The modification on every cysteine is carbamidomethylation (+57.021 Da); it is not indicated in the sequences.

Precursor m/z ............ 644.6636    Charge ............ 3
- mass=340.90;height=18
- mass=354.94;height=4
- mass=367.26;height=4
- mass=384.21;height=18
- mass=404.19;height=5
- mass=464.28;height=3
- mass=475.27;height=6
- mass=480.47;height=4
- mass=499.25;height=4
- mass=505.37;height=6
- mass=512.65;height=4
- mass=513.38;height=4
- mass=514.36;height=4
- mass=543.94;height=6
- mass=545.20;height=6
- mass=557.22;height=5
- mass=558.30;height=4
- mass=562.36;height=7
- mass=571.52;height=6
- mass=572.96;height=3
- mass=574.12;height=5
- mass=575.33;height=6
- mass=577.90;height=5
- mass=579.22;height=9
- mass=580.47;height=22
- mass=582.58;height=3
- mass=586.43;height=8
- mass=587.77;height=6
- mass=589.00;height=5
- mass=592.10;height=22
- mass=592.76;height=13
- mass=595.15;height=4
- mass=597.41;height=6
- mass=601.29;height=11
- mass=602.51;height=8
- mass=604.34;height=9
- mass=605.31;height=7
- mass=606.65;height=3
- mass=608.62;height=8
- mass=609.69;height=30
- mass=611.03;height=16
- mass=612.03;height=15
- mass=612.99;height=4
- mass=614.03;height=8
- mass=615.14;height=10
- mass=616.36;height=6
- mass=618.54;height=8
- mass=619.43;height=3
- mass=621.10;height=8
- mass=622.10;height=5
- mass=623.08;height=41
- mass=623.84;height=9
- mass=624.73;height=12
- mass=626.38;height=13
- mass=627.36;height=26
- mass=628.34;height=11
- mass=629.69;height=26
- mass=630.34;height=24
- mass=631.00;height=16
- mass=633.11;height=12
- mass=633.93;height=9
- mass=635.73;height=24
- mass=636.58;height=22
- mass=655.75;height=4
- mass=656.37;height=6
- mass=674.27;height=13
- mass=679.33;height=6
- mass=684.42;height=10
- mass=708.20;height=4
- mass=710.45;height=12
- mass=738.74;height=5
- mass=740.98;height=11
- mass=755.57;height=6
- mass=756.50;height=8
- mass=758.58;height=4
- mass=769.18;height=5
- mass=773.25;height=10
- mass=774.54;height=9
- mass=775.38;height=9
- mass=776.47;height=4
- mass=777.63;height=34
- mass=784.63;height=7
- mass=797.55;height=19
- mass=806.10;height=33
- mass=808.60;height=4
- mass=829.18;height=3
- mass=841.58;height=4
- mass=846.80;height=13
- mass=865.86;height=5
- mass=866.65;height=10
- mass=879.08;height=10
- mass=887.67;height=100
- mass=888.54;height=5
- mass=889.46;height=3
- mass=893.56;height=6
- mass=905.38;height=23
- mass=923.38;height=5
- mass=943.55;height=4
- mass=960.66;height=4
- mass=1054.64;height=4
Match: SAYGPVVVAQNAK[Carbamyl]EAEQK 0.80
Observed mass: 1930.969 Da
Peak assignments: 404.19 = y3 | 475.27 = y4 | 575.33 = b6 | 579.22 = b12++ | 580.47 = y10++ | 604.34 = y5 | 629.69 = y11++ | 674.27 = b7 | 773.25 = b8 | 775.38 = y6 | 776.47 = y6 isotope | 777.63 = y14++ | 806.10 = y15++ | 887.67 = y16++

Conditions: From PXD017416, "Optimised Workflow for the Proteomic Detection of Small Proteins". Sample organism: Bacillus subtilis subsp. subtilis str. 168. Recorded for this sample: strain: 168 trp+; material: cells; extract: Lys-C digest; method: LTQ Orbitrap Elite, CID. Fragmentation method: CID. The fragment scans are low resolution (about ±0.5 m/z).